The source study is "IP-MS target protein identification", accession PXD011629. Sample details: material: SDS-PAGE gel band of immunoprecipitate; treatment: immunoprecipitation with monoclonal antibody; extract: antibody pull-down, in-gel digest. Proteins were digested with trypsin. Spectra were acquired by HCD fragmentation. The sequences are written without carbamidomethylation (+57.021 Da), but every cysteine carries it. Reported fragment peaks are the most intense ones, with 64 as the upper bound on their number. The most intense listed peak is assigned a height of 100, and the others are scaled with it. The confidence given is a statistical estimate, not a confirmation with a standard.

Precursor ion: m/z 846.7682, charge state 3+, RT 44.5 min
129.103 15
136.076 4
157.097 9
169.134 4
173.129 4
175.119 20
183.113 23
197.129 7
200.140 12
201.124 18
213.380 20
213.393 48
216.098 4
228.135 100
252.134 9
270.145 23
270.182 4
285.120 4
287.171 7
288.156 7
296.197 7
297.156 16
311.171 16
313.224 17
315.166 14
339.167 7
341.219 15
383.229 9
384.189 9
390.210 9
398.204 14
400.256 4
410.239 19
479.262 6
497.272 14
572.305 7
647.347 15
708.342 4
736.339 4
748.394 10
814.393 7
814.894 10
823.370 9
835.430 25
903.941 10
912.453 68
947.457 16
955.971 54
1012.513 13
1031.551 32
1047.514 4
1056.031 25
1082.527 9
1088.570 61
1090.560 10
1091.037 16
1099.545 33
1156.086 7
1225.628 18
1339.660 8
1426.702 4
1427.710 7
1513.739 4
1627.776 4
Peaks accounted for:
129.103  GV-CO internal
157.097  GV internal
169.134  PV-CO internal
173.129  LS-CO internal
175.119  y1
183.113  LS-H2O internal
197.129  PV internal
200.140  a3
201.124  LS internal
216.098  TN internal
228.135  b3
270.145  LSS-H2O internal
270.182  GVL internal
288.156  LSS internal
311.171  PVN internal
313.224  a4
341.219  b4
390.210  y3
398.204  SPVN internal
410.239  b5-H2O
497.272  b6-H2O
647.347  y6
748.394  y7
814.393  y16²⁺
814.894  y16²⁺+i
835.430  y8
903.941  y18-NH3²⁺
912.453  y18²⁺
947.457  y19-NH3²⁺
955.971  y19²⁺
1012.513  y20²⁺
1031.551  y10
1047.514  y21-NH3²⁺
1056.031  y21²⁺
1088.570  y11
1091.037  y22-NH3²⁺
1099.545  y22²⁺
1156.086  y23²⁺
1225.628  y12
1426.702  y14
1427.710  y14+i
1513.739  y15
1627.776  y16
Possible identities:
  AGVLSSLSPVNSSNHGPVSTGSLTNR, 99%
Chemical formula: C105H176N34O39
Explained intensity: 79%
Bond coverage: 17 of 25
Species: Homo sapiens
Observed mass: 2537.283 Da
Order taken from the database: A1-V3, P9-V10, S13-N14, P17-V18, G21-L23, T24-N25